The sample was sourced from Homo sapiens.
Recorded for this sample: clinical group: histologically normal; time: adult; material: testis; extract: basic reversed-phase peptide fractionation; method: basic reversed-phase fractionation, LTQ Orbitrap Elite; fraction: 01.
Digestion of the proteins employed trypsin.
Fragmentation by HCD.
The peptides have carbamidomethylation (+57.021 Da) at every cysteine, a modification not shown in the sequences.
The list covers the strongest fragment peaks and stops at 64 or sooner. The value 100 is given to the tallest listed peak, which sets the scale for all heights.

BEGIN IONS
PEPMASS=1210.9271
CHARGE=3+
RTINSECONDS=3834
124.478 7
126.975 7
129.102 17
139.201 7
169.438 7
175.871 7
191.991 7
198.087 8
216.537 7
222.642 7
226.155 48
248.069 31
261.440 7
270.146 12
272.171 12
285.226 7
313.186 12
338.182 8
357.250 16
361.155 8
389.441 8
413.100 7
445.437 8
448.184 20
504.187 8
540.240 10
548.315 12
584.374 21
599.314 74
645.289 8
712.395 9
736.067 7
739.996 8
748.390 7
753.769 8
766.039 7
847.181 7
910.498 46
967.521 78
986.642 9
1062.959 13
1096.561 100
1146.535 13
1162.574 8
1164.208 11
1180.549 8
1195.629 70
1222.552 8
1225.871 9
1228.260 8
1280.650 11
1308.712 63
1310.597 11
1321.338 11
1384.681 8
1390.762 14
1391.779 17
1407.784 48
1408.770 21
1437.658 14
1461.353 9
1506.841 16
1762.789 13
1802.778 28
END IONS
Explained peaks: 272.171 y2; 599.314 y5; 712.395 y6; 910.498 y8; 967.521 y9; 1096.561 y10; 1195.629 y11; 1308.712 y12; 1407.784 y13; 1506.841 y14; 248.069 b2; 361.155 b3; 448.184 b4; 1062.959 b19++; 1390.762 y13-NH3; 1162.574 b11-H2O; 226.155 int(PK); 313.186 int(SPK); 540.240 int(PQGQE); 548.315 int(PKPPQ)
Proposed sequence: SCLSPKPPQGQEQQ(deam)GQEDEVVLVEGPTLPETPR
P(correct): 20%
Lower-ranked matches: SCLSPKPPQGQEQQGQ(deam)EDEVVLVEGPTLPETPR (confidence 20%); SCLSPKPPQGQ(deam)EQQGQEDEVVLVEGPTLPETPR (confidence 20%); SCLSPKPPQ(deam)GQEQQGQEDEVVLVEGPTLPETPR (confidence 15%); something unlisted (confidence 25%)
Localization is not certain.
From protein: NFATC2-interacting protein (NFATC2IP, Q8NCF5)